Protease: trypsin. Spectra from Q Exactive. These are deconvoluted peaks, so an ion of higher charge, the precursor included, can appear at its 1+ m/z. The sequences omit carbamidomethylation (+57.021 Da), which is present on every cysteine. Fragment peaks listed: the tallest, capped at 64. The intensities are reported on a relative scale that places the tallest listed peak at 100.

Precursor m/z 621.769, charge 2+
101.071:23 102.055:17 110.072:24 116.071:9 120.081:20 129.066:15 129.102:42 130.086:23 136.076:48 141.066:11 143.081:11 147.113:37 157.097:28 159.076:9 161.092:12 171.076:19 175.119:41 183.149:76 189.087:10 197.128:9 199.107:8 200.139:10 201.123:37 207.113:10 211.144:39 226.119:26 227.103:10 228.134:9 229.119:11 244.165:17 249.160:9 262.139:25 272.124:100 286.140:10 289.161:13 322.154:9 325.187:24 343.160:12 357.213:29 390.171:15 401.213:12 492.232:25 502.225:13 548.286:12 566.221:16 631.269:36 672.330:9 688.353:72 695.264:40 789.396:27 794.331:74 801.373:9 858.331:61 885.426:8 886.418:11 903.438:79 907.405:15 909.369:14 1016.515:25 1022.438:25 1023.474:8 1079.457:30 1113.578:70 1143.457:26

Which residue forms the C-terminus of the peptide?
Arginine, i.e. R.

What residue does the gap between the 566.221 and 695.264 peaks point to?
The observed gap, 129.043, agrees with the residue mass of glutamate (E), 129.043.

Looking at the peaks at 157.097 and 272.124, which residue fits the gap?
A residue mass of 115.027, that of aspartate (D), matches the observed gap of 115.027.

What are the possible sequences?
VGDLYEDEM[Oxidation]R
Conf.: confident, 99%
Also possible: -

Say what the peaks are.
- 102.055: imm. E
- 129.102: a2+
- 136.076: imm. Y
- 157.097: b2+
- 175.119: y1+
- 272.124: b3+
- 286.140: internal GDL
- 322.154: y2+
- 502.225: y4-CH4SO+
- 566.221: y4+
- 631.269: y5-CH4SO+
- 695.264: y5+
- 794.331: y6-CH4SO+
- 858.331: y6+
- 1022.438: y8-CH4SO+
- 1079.457: y9-CH4SO+
- 1143.457: y9+

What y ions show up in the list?
y1, y2, y4, y5, y6 and y9.

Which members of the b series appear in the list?
b2 and b3.

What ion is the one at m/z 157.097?
It is b2+ at m/z 157.097: the first 2 residues (VG), charge 1+.